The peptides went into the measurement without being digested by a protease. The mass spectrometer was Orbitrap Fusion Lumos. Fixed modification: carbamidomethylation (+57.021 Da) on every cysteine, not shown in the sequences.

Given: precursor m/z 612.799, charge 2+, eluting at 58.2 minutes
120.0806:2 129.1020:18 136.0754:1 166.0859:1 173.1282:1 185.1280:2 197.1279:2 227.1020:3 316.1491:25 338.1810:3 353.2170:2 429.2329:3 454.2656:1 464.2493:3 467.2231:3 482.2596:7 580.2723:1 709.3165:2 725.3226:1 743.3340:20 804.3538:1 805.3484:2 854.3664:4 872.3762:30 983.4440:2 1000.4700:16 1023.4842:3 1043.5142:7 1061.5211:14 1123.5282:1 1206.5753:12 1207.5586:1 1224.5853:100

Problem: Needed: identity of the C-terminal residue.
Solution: Y (tyrosine).

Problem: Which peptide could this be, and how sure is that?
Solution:
- (-17.03)-QLKEEFERY	0.99

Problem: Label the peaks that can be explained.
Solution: {"y(2)": 338.1810, "y(3)": 467.2231, "y(5)": 743.3340, "y(6)": 872.3762, "y(7)": 1000.4700, "b(3)": 353.2170, "b(4)": 482.2596, "b(8)": 1043.5142, "y(5)-H2O": 725.3226, "y(6)-H2O": 854.3664, "y(7)-NH3": 983.4440, "b(4)-H2O": 464.2493, "a(2)": 197.1279, "a(4)": 454.2656, "parent": 1224.5853, "F immonium": 120.0806, "Y immonium": 136.0754}

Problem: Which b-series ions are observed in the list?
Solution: b3, b4 and b8.

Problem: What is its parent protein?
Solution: GRIP and coiled-coil domain-containing protein 1 (GCC1, Q96CN9, Homo sapiens), residues 487 to 495.

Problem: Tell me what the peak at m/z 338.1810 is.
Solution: Peak m/z 338.1810 -> y(2): the last 2 residues (RY), charge 1+.